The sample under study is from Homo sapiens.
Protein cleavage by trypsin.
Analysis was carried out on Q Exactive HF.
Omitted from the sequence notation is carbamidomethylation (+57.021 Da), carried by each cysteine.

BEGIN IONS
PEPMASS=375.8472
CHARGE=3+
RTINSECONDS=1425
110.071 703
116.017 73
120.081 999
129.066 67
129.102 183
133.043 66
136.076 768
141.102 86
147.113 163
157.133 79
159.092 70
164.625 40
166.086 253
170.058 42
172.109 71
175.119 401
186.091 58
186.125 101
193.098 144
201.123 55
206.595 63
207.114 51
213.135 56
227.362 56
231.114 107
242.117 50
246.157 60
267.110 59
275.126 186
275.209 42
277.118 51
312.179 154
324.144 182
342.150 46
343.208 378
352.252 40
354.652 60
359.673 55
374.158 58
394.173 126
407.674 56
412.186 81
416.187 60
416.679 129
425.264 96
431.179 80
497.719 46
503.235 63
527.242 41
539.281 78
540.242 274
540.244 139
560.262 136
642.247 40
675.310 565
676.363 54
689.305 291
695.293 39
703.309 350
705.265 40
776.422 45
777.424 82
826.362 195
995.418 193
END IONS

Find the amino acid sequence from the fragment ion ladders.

The precursor sits at m/z 375.8472 with charge 3+, so the neutral mass is 1124.520 Da.

y fragments, read from the C-terminus, starting with one water and one proton (19.018):
y1 175.119: +156.101 = R
y2 246.157: +71.038 = A
y3 343.208: +97.051 = P
y4 503.235: +160.027 = C(+57.02)
y5 560.262: +57.027 = G
y6 689.305: +129.043 = E
y7 826.362: +137.057 = H
The whole peptide (MH+) lies 299.17 above the last y ion, matching a gap that may be L/I + W (this step gives no order)

So far the sequence reads [299.17]HEGCPAR, with masses in place of the unread parts.

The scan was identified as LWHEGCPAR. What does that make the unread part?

Gap 299.17 -> LW (299.163)
Calculated mass 1124.519 Da; observed 1124.520 Da.

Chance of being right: 99%
Ions assigned: 110.071 immonium H, 133.043 immonium C(cam), 159.092 immonium W, 172.109 y3++, 175.119 y1+, 246.157 y2+, 343.208 y3+, 497.719 y8-H2O++, 503.235 y4+, 560.262 y5+, 689.305 y6+, 826.362 y7+, 995.418 y8-NH3+